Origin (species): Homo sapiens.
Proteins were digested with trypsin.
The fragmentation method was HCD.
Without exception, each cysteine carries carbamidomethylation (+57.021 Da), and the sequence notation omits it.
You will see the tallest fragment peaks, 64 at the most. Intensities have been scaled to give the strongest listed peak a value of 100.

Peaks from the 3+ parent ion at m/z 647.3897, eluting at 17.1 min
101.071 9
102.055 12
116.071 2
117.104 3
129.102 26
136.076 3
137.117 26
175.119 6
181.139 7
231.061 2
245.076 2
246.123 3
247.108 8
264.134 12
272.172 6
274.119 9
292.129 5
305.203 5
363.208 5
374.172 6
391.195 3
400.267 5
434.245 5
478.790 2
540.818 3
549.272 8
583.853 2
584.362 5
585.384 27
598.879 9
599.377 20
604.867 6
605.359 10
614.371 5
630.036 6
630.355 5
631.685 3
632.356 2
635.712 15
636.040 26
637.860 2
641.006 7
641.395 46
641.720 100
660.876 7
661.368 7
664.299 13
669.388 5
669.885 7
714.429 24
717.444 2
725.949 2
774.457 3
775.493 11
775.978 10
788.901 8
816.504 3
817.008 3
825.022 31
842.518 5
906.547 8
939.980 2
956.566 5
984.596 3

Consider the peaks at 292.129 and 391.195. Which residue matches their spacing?
The match is valine (V): gap 99.066, residue mass 99.068.

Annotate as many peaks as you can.
101.071 -> a1; 102.055 -> imm. E; 136.076 -> imm. Y; 175.119 -> y1; 264.134 -> a2; 272.172 -> y2; 274.119 -> b2-H2O; 292.129 -> b2; 363.208 -> a3; 374.172 -> b3-NH3; 391.195 -> b3; 400.267 -> y3; 478.790 -> y8^2; 540.818 -> b9-H2O^2; 583.853 -> y10^2; 585.384 -> y5; 604.867 -> b10-H2O^2; 605.359 -> b10-NH3^2; 641.395 -> precursor-H2O^3; 641.720 -> precursor-NH3^3; 669.388 -> b11-H2O^2; 669.885 -> b11-NH3^2; 714.429 -> y6; 717.444 -> y12-NH3^2; 725.949 -> y12^2; 774.457 -> b6; 775.493 -> y13^2; 816.504 -> y14-NH3^2; 817.008 -> y14-NH3^2+i; 825.022 -> y14^2; 842.518 -> y7; 906.547 -> y15^2; 956.566 -> y8; 984.596 -> b8

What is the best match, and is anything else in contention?
QYVVRKPLNKEGKKPR (confident, 99%)

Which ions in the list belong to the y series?
y1, y2, y3, y5, y6, y7, y8, y10, y12, y13, y14 and y15.